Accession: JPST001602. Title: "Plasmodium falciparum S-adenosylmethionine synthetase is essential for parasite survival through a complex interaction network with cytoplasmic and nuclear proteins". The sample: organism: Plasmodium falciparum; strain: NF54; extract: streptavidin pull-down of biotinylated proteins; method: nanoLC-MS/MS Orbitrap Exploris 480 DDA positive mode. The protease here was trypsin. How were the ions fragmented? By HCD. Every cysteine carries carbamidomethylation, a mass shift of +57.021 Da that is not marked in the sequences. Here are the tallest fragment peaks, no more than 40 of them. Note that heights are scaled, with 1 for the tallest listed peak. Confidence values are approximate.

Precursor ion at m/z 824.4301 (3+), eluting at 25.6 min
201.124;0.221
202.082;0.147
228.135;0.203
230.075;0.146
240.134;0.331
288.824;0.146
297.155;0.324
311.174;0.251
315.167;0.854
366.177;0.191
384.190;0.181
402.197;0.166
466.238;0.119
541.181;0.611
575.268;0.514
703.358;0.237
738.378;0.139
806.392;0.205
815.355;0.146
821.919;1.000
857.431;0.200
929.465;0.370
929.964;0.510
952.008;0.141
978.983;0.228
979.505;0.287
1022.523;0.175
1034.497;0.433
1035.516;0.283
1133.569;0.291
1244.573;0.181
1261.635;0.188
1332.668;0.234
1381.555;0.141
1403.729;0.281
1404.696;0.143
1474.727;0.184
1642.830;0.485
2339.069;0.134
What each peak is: 575.268 [y5], 703.358 [y6 +K], 1034.497 [y9 +TTE], 1133.569 [y10 +V], 1261.635 [y11 +Q], 1332.668 [y12 +A], 1474.727 [y14 +AA], 1642.830 [y16 +PA], 821.919 [y16++], 857.431 [y17++ +A], 929.465 [y19++ +GS], 978.983 [y20++ +V], 1022.523 [y21++ +S], 201.124 [b2 +LS], 315.167 [b3 +N], 297.155 [b3-H2O], 979.505 [b11-H2O], 202.082 [internal SN], 228.135 [internal NL], 240.134 [internal APA], 311.174 [internal APAA], 402.197 [internal SNLS], 929.964 [y19++ 13C]
Peptide matches:
  LSNLSVGSAPAAAAQVTTEKPSEDK	0.99
Calculated monoisotopic mass: 2470.2551 Da | Precursor mass error: +5.4 ppm | Share of listed intensity explained: 71% | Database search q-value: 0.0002 | Termini: one end was not made by the enzyme